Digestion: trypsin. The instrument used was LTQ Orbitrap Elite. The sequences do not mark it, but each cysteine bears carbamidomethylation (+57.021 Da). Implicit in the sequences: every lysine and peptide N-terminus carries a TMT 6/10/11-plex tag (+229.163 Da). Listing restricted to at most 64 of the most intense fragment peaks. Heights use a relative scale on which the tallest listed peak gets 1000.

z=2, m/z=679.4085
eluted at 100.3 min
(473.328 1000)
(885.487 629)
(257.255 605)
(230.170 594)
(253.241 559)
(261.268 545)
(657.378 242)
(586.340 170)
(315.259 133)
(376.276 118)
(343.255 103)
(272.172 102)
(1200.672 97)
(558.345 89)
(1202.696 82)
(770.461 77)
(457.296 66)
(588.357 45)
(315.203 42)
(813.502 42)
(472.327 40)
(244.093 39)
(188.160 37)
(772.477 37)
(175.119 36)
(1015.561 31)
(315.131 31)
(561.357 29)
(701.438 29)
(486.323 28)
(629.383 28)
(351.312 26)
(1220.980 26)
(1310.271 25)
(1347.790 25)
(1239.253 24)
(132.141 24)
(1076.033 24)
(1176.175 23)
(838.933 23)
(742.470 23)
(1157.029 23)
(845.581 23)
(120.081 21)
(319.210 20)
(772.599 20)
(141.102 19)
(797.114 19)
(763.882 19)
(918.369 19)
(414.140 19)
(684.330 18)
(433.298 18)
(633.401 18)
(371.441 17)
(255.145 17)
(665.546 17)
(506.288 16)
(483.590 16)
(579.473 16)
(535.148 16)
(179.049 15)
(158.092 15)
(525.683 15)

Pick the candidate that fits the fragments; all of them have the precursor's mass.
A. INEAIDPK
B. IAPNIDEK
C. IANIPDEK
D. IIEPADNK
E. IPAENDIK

A fits best. Matches among the b and y ions: 12 for A, 3 for B, 3 for C, 3 for D and 3 for E.

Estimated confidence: 99%
Ion assignments:
mz,ion
230.170,intact tag
244.093,int. NE
315.131,int. NEA
315.259,a1
343.255,b1
376.276,y1
457.296,b2
473.328,y2
558.345,a3
586.340,b3
588.357,y3
629.383,a4
657.378,b4
701.438,y4
742.470,a5
770.461,b5
772.477,y5
885.487,b6
1015.561,y7